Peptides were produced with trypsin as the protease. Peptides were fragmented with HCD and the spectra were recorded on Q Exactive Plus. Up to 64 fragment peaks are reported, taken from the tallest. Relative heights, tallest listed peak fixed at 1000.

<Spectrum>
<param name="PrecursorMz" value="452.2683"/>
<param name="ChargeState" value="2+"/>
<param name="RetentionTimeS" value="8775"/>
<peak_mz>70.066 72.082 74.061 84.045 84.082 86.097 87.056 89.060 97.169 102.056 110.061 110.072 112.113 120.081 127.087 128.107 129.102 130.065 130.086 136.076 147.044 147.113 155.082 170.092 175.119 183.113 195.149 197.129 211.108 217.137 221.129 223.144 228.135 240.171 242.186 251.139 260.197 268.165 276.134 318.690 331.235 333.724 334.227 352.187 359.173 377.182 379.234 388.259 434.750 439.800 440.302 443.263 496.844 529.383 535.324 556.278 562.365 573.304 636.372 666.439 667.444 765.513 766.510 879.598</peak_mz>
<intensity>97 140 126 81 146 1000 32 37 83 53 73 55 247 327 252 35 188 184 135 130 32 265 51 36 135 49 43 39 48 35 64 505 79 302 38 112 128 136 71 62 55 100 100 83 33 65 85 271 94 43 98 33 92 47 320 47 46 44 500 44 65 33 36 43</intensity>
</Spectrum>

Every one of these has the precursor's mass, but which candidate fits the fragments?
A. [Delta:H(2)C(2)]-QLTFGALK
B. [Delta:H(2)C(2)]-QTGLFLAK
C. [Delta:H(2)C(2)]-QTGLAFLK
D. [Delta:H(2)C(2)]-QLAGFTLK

Pick A, [Delta:H(2)C(2)]-QLTFGALK. How many b and y ions match? 10 for A, 4 for B, 3 for C and 6 for D.

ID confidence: 85%
Identified fragments: T immonium = 74.061; Q-NH3 immonium = 84.045; K-NH3 immonium = 84.082; L/I immonium = 86.097; F immonium = 120.081; a1 = 127.087; y1-H2O = 129.102; y1-NH3 = 130.086; y1 = 147.113; b1 = 155.082; a2 = 240.171; y2-H2O = 242.186; b2-NH3 = 251.139; y2 = 260.197; b2 = 268.165; internal FGA = 276.134; y6++ = 318.690; y3 = 331.235; b3-NH3 = 352.187; internal TFGA = 377.182; y4 = 388.259; p-H2O++ = 443.263; y5 = 535.324; b5-NH3 = 556.278; b5 = 573.304; y6 = 636.372